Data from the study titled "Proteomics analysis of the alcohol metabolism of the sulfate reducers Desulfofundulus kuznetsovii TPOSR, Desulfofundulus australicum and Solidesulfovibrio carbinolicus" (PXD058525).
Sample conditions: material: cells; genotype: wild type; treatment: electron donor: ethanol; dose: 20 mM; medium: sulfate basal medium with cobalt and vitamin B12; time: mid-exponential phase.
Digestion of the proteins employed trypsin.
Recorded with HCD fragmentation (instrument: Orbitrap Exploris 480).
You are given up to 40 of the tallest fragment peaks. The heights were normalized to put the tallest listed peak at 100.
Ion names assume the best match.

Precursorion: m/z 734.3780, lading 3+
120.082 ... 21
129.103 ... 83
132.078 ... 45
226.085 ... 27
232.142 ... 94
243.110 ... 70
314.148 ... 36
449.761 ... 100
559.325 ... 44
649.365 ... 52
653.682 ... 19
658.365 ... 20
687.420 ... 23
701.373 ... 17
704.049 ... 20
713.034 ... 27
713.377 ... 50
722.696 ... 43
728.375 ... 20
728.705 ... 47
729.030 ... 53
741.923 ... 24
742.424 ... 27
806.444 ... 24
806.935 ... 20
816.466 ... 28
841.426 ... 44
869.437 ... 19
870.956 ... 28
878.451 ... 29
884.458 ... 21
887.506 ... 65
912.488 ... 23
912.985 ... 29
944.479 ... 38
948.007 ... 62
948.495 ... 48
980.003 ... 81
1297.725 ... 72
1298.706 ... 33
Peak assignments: 232.14 -> y2, 559.33 -> y5, 687.42 -> y6, 816.47 -> y7, 887.51 -> y8, 1297.73 -> y12, 649.37 -> y12^2, 741.92 -> y14^2, 806.44 -> y15^2, 944.48 -> y17^2, 980.00 -> y18^2, 243.11 -> b2, 314.15 -> b3, 912.49 -> y17-CH4SO^2, 948.01 -> y18-CH4SO^2, 226.09 -> b2-NH3, 869.44 -> b16-H2O^2, 728.38 -> parent-H2O^3, 728.71 -> parent-NH3^3, 742.42 -> y14^2 M+1, 912.99 -> y17-CH4SO^2 M+1
Possible identities:
1. NQAM(+15.99)EEGKPEAIAEKIVDGR - 90%
Monoisotopic mass: 2200.0794 Da
Mass error: +14.9 ppm
Backbone bonds with an ion: 10 of 19
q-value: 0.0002
Measured neutral mass: 2200.112 Da